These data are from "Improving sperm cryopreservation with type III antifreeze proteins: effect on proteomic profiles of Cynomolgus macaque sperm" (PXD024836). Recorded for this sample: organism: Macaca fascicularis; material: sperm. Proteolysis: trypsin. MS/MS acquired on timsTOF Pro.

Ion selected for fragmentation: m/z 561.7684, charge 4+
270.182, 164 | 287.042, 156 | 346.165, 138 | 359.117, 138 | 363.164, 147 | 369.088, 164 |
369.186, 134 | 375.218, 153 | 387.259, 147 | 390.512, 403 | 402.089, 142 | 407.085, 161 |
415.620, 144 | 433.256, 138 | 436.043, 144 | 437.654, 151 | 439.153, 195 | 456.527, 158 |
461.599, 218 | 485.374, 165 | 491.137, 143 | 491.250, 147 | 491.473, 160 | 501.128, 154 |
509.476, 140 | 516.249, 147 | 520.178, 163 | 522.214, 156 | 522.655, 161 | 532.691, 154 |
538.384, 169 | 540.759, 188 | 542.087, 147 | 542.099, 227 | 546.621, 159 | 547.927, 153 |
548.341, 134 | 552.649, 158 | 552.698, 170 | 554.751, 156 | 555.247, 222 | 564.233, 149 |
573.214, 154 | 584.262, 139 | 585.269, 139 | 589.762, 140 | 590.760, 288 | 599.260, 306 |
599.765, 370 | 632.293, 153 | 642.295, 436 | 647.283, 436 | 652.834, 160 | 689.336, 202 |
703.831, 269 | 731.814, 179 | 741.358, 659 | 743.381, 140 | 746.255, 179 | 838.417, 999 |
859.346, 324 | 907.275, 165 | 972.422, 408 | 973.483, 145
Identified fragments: no assignments
Assignment: no confident match